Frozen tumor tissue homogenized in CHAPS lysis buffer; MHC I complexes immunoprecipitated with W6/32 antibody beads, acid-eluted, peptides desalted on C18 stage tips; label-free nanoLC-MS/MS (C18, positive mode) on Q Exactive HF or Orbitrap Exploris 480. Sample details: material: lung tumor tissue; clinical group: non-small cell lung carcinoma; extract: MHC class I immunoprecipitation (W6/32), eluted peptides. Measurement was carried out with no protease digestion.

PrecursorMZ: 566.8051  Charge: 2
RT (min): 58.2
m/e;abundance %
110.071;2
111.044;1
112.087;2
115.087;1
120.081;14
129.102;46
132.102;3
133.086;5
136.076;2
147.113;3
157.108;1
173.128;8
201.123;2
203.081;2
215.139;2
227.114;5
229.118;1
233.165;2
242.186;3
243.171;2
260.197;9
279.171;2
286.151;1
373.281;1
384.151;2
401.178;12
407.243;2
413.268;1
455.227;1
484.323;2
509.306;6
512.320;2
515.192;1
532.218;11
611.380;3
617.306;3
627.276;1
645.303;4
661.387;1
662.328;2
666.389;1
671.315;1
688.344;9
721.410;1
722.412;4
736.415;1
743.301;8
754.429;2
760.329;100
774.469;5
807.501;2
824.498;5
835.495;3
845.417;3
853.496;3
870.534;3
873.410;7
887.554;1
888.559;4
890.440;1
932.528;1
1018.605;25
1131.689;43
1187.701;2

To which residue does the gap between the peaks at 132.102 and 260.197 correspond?
That is a gap of 128.095, so it matches lysine (K) (residue mass 128.095).

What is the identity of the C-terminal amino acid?
L/I, that is, leucine or isoleucine.

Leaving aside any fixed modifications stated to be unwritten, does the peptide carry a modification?
No reportable modification.

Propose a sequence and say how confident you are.
REDMIDIKL
Match probability: 99%

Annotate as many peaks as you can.
y1 at 132.102; y2 at 260.197; y3 at 373.281; b2 at 286.151; b3 at 401.178; b4 at 532.218; b5 at 645.303; b6 at 760.329; b7 at 873.410; y2-H2O at 242.186; y2-NH3 at 243.171; b3-NH3 at 384.151; b4-NH3 at 515.192; b6-NH3 at 743.301; a5 at 617.306; a7 at 845.417; immonium R-NH3 at 112.087

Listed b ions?
b2, b3, b4, b5, b6 and b7.

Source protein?
Ras-related protein Rab-6A (RAB6A, P20340), residues 185 to 193.

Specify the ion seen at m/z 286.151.
m/z 286.151, ion b2, the first 2 residues (RE), charge 1+.